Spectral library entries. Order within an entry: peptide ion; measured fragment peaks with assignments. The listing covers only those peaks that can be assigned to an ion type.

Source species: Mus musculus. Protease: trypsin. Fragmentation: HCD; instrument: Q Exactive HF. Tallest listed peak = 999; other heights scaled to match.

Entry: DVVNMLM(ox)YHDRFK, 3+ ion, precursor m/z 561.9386
104.0533  94 "imm M"
110.0716  545 "imm H"
120.0810  133 "imm F"
129.1024  198 "y1-H2O"
130.0864  143 "y1-NH3"
136.0759  187 "imm Y"
147.1129  197 "y1"
187.1078  999 "a2"
214.1187  130 "VN internal"
215.1027  320 "b2"
246.0908  54 "NM internal"
345.1594  69 "VNM internal"
359.1747  43 "NML internal"
450.2842  68 "y3"
565.3117  47 "y4"
596.8016  58 "y9-CH4SO²⁺"
628.7980  64 "y9²⁺"
653.8224  123 "y10-CH4SO²⁺"
677.3090  57 "y10-NH3²⁺"
685.8216  159 "y10²⁺"
702.3687  90 "y5"
703.3558  177 "y11-CH4SO²⁺"
735.3584  144 "y11²⁺"
865.4363  108 "y6"
948.4720  101 "y7-CH4SO"
1012.4724  56 "y7"
1061.5546  41 "y8-CH4SO"
1125.5526  41 "y8"
How sure: very strong, 98%

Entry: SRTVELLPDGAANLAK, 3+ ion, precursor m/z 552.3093
102.0554  97 "imm E"
129.1024  551 "y1-H2O"
130.0864  363 "y1-NH3"
147.1129  672 "y1"
201.1233  100 "y2-NH3"
218.1514  162 "y2"
428.7302  540 "y9²⁺"
499.2892  127 "y5-NH3"
516.3149  73 "y5"
526.2283  76 "PDGAAN internal"
573.2994  497 "b5"
644.3698  329 "y7"
658.3873  158 "a6"
686.3834  999 "b6"
759.3990  335 "y8"
771.4769  361 "a7"
799.4715  545 "b7"
856.4531  613 "y9"
How sure: very strong, 99%